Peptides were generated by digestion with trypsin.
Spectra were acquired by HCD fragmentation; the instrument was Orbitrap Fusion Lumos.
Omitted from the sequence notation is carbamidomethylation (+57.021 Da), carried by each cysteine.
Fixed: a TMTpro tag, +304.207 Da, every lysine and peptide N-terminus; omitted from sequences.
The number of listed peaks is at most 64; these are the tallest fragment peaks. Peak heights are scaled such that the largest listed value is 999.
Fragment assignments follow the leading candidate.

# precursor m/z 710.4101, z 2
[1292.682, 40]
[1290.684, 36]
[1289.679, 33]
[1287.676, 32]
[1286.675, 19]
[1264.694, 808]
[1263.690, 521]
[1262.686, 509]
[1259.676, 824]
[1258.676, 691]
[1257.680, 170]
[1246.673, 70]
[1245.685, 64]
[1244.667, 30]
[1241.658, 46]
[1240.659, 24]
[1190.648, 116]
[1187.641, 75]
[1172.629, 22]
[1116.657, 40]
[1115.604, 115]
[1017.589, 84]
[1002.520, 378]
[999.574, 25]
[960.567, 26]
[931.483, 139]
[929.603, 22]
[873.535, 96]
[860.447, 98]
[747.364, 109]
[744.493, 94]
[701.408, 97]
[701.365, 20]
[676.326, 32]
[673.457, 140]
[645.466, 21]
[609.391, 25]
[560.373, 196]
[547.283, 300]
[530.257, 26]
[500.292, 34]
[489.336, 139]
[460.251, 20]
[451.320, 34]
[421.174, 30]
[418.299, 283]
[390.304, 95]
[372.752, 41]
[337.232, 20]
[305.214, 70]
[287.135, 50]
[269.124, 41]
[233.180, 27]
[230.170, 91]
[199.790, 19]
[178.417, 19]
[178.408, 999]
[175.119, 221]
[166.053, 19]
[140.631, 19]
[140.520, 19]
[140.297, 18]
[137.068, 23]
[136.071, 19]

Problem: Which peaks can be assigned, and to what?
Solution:
175.119,y1
460.251,y4
547.283,y5
676.326,y6
747.364,y7
860.447,y8
931.483,y9
1002.520,y10
418.299,b1
489.336,b2
560.373,b3
673.457,b4
744.493,b5
873.535,b6
960.567,b7
1017.589,b8
1116.657,b9
287.135,y2-NH3
530.257,y5-NH3
999.574,b8-H2O
390.304,a1
645.466,a4
701.408,prec-H2O(2+)
305.214,whole tag

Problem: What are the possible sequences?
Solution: {"LAAIAESGVER": "confident"}